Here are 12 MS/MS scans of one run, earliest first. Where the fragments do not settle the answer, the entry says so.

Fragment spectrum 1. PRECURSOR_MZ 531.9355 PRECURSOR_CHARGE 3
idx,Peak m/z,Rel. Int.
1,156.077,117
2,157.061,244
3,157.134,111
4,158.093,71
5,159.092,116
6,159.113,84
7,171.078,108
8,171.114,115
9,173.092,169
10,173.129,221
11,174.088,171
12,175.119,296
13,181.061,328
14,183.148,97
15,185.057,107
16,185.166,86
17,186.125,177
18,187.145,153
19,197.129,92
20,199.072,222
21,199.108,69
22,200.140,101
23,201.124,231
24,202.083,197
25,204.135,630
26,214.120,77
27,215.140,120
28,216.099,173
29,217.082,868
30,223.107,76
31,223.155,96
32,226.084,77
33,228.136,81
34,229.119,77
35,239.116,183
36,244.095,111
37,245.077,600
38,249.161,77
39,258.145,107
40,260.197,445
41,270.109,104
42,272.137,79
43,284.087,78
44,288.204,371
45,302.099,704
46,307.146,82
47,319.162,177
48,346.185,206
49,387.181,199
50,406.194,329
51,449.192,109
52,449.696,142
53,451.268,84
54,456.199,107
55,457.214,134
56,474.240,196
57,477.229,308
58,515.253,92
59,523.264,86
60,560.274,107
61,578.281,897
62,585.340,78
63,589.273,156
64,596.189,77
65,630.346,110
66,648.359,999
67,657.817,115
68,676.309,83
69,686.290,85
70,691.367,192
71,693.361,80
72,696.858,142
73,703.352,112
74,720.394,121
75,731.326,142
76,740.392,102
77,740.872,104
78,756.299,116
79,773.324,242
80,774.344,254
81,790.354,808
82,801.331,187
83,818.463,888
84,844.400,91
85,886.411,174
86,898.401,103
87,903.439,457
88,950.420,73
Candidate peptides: {"NSYRPGDIITASN[Deamidated]GK": 0.99}
Error: +3.3 ppm
Peak annotations:
578.281: y6
790.354: b7
204.135: y2
903.439: b8
406.194: y4
477.229: y5
773.324: b7-NH3
346.185: y7 2+
202.083: b2
691.367: y7
239.116: y5 2+
186.125: y2-H2O
319.162: y3
886.411: b8-NH3
174.088: a2
696.858: y13 2+
185.057: b2-NH3
560.274: y6-H2O
270.109: int. PGD

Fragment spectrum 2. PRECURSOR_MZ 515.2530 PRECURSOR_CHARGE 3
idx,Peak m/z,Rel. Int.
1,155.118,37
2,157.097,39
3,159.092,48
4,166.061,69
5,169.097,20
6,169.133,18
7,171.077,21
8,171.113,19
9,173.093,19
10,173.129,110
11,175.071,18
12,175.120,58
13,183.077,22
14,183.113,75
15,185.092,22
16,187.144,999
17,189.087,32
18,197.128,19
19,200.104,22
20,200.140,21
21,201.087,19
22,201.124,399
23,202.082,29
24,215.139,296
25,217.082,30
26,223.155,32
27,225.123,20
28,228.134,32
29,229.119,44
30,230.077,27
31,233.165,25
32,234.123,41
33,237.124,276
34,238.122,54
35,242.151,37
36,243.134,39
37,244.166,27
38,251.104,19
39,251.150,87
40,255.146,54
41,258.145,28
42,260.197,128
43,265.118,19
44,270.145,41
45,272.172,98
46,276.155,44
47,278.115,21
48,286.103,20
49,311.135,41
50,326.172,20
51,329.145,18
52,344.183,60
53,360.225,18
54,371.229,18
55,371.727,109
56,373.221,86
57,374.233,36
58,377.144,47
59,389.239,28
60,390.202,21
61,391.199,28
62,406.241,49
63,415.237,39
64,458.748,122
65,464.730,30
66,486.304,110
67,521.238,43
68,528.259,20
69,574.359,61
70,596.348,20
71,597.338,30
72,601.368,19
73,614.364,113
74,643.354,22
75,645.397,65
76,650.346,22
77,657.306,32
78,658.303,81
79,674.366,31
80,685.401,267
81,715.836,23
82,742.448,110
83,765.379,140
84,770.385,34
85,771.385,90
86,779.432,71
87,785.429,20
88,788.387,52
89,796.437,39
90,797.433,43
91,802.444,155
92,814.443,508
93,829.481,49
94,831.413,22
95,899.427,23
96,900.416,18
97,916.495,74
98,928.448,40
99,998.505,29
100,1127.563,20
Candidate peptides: {"LSSEENIIHMNEK": 0.90}
Error: +1.5 ppm
Peak annotations:
201.124: b2
173.129: a2
771.385: y6
658.303: y5
183.113: b2-H2O
276.155: y2
521.238: y4
270.145: b3-H2O
998.505: y8
258.145: y2-H2O
715.836: y12 2+
390.202: y3
1127.563: y9

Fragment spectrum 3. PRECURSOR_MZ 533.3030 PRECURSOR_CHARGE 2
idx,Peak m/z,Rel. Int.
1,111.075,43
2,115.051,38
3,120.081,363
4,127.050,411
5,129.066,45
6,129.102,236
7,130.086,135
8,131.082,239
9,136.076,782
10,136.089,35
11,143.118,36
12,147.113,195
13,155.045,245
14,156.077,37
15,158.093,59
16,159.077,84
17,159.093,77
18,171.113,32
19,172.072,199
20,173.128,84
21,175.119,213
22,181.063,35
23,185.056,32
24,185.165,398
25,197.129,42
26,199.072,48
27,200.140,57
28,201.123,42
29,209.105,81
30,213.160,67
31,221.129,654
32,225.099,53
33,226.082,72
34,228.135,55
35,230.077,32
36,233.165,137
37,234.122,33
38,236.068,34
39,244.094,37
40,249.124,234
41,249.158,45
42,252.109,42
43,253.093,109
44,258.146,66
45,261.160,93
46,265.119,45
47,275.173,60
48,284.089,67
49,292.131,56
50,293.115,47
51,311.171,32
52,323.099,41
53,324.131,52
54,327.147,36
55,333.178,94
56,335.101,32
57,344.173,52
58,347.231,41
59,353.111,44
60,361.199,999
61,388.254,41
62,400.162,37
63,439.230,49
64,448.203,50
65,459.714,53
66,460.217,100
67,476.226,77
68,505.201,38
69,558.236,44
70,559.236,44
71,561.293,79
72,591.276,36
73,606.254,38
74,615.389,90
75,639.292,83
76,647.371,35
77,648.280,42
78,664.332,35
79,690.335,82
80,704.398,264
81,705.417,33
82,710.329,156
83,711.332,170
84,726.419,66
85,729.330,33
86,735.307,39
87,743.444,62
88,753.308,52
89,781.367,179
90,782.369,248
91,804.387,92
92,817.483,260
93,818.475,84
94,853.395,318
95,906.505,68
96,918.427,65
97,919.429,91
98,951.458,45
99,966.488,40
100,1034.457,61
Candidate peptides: {"TFLGAQTVTK": 0.70}
Peak annotations:
221.129: a2
120.081: imm. F
704.398: y7
817.483: y8
129.102: y1-H2O
249.124: b2
147.113: y1
130.086: y1-NH3
347.231: y3
647.371: y6

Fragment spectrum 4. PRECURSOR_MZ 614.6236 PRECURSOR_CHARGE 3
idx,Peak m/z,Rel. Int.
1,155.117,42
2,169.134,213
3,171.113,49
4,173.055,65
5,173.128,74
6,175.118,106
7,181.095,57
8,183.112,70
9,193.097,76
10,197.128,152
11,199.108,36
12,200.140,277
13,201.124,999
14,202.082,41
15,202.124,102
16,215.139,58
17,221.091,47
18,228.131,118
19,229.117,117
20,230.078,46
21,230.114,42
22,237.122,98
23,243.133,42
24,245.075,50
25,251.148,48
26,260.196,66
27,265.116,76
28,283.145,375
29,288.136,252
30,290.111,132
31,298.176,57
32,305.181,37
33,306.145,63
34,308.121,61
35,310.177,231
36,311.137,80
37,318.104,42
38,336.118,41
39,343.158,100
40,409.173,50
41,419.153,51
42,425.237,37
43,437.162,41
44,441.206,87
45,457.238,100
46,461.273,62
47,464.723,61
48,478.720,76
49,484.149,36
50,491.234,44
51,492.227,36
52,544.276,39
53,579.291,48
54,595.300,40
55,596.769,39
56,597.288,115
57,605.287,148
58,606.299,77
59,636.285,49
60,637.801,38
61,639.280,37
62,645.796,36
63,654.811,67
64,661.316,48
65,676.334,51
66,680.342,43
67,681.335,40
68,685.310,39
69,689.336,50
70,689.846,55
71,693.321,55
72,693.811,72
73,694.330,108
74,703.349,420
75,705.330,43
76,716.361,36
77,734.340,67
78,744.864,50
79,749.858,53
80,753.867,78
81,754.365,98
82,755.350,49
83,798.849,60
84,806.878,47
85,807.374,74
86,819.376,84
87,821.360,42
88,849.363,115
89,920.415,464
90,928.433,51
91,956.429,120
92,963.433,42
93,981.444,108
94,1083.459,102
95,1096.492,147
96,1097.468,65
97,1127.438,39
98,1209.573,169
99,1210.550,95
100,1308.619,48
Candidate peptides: {"DININ[Deamidated]DSIHNEDSNIK": 0.50, "DININDSIHNEDSNIK at M+1": 0.20, "DIN[Deamidated]INDSIHNEDSNIK": 0.15}
Peak annotations, assuming the first:
201.124: a2
956.429: y8
229.117: b2
343.158: b3
819.376: y7
478.720: y8 2+
807.374: y14 2+
693.811: y12 2+
260.196: y2
461.273: y4
798.849: y14-NH3 2+
636.285: y11 2+
705.330: y6
685.310: y12-NH3 2+

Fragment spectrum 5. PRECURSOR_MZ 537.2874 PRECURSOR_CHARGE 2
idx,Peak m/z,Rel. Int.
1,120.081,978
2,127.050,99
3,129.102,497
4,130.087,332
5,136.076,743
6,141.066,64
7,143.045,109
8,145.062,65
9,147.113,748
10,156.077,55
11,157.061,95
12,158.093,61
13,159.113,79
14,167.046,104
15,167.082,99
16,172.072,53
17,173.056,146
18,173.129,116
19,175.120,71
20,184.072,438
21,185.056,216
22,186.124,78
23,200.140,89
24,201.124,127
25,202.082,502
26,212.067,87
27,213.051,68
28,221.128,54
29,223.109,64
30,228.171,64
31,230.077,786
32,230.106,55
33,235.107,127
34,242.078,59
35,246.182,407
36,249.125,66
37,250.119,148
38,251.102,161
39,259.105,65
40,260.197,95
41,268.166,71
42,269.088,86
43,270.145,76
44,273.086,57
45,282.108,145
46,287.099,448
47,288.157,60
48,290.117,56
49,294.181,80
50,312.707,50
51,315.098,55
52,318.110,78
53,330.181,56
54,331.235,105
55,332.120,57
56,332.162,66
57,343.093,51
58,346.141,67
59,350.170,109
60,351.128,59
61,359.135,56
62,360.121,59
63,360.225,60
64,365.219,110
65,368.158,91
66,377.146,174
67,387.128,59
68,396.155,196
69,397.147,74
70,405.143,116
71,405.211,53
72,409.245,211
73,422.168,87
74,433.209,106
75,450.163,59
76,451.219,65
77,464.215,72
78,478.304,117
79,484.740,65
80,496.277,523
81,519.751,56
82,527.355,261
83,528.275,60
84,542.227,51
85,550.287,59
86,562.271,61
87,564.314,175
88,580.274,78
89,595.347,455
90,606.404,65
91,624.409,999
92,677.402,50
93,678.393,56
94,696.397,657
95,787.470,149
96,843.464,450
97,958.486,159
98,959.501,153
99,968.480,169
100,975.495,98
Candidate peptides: {"N[Deamidated]GNYPPVAIK": 0.95}
Error: +4.6 ppm
Peak annotations:
624.409: y6
147.113: y1
136.076: imm. Y
129.102: y1-H2O
287.099: b3
130.087: y1-NH3
527.355: y5
787.470: y7
173.056: b2
478.304: int. PPVAI
365.219: int. PPVA
331.235: y3
260.197: y2
422.168: a4
269.088: b3-H2O
294.181: int. PPV
268.166: int. PVA
145.062: a2
259.105: a3
450.163: b4
312.707: y6 2+

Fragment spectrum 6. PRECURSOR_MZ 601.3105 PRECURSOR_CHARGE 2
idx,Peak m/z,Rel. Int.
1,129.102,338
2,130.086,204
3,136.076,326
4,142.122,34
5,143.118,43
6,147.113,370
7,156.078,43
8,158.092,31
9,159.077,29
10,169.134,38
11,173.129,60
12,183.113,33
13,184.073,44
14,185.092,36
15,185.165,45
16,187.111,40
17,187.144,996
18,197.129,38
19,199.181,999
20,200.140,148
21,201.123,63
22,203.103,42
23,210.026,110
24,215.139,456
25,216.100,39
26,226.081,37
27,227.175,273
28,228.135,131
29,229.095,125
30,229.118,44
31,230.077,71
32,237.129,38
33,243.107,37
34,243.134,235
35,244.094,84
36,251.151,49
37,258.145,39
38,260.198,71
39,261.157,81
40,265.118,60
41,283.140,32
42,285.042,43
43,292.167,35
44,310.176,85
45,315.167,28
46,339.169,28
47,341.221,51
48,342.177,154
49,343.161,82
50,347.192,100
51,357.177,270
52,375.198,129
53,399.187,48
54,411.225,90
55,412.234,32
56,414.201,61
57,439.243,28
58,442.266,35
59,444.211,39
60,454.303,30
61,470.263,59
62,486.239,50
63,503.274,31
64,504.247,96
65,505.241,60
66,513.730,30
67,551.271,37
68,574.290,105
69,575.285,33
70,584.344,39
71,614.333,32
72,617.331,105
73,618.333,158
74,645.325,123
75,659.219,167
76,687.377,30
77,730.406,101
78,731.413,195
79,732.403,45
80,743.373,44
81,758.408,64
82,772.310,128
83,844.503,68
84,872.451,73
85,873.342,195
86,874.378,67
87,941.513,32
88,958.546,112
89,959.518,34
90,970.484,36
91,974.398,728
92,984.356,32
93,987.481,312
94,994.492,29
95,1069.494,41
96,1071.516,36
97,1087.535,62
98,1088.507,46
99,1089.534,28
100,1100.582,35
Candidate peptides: {"TLDNLAYTYK": 0.99}
Error: +3.2 ppm
Peak annotations:
187.144: a2
215.139: b2
147.113: y1
129.102: y1-H2O
136.076: imm. Y
987.481: y8
130.086: y1-NH3
645.325: y5
574.290: y4
411.225: y3
310.176: y2
343.161: int. LDN
872.451: y7
758.408: y6
414.201: int. DNLA
444.211: b4
197.129: b2-H2O
292.167: y2-H2O

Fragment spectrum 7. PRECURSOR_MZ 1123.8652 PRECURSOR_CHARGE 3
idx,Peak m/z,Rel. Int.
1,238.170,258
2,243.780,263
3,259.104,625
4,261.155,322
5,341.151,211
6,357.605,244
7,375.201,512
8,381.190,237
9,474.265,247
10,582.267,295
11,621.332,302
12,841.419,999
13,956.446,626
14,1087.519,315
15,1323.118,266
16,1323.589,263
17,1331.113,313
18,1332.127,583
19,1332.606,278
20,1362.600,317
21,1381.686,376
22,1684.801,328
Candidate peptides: {"NSGFGFVSYDNVISAQHAIQFMN[Deamidated]GYFVNNK": 0.90}
Error: +5.3 ppm
Peak annotations:
841.419: y7
956.446: y8
259.104: b3
375.201: y3
261.155: y2
1362.600: y11
1331.113: y23 2+
621.332: y5
474.265: y4

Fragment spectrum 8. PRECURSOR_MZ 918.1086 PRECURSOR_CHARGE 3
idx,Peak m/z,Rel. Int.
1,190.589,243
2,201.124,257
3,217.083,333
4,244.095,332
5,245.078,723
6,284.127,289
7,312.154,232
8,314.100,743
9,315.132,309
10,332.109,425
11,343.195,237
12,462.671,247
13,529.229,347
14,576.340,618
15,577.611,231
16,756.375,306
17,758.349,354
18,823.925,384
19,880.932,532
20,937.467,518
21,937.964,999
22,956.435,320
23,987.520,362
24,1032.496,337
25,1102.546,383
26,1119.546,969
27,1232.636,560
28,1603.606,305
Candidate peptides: {"DESFAETVLN[Deamidated]GQDIISYLEHQNTK": 0.85}
Error: +6.0 ppm
Peak annotations:
937.964: y16 2+ isotope
1119.546: y9
314.100: b3-H2O
245.078: b2
1232.636: y10
880.932: y15 2+
937.467: y16 2+
332.109: b3
217.083: a2
244.095: int. QD
756.375: y6
201.124: int. TV

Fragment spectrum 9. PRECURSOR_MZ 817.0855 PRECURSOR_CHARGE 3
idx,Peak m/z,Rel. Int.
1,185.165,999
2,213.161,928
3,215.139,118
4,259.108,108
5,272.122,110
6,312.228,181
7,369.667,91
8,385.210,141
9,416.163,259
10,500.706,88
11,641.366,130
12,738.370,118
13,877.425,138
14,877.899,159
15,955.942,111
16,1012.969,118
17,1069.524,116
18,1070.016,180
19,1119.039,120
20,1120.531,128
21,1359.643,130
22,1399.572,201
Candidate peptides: {"VLVLDGVIQLTEKDEFAYHEM": 0.90}
Error: +4.1 ppm
Peak annotations:
185.165: a2
213.161: b2
416.163: y3
1399.572: y11
312.228: b3
1070.016: y18 2+ isotope
385.210: int. VLDG
877.425: y14 2+
1119.039: y19 2+
215.139: int. LT
1012.969: y17 2+
1069.524: y18 2+
272.122: int. DGV

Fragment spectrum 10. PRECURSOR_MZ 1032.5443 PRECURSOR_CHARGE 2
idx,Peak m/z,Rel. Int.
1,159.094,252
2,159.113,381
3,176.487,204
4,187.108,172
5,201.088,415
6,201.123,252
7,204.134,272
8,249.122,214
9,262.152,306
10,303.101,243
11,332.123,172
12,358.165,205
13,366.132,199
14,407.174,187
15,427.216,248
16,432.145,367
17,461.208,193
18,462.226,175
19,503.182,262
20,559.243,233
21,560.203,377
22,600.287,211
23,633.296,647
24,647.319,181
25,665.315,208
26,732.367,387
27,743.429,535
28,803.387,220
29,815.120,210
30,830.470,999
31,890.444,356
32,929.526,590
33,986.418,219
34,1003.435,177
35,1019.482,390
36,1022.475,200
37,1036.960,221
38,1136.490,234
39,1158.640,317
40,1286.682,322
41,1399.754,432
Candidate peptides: {"SVYDSILEDIVSPSEIIGK": 0.90}
Error: +3.2 ppm
Peak annotations:
830.470: y8
929.526: y9
743.429: y7
1399.754: y13
159.113: a2
1286.682: y12
204.134: y2
427.216: int. PSEI
665.315: b6
1022.475: b9
187.108: b2

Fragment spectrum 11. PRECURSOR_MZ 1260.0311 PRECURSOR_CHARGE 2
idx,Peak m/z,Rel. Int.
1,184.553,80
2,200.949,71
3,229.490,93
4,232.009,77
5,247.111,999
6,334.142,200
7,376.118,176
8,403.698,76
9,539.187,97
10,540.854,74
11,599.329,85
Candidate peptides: {"DMEYFSGDISQMNLLDYYSPM": 0.60}
Peak annotations:
247.111: y2
334.142: y3
376.118: b3
539.187: b4

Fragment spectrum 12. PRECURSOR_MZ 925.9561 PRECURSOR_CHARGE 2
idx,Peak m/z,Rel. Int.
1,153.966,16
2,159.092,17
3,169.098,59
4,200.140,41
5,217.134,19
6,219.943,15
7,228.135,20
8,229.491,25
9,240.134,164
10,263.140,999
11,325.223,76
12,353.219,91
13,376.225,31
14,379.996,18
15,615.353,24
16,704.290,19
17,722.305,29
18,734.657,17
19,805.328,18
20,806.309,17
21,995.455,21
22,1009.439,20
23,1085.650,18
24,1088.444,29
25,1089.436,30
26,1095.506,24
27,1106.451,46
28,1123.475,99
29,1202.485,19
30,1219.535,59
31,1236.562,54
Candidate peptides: {"NLEDSYTNWIPAAIPF": 0.90}
Error: +4.9 ppm
Peak annotations:
263.140: y2
240.134: int. PAA
1123.475: b9
353.219: int. IPAA
1219.535: b10-NH3
169.098: int. PA
1236.562: b10
1106.451: b9-NH3
200.140: a2
376.225: y3
722.305: b6
615.353: y6
228.135: b2
704.290: b6-H2O
159.092: imm. W

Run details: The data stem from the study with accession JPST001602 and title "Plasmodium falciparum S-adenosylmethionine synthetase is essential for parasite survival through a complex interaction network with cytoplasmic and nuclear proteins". Digestion protease: trypsin. Fragmentation used: HCD.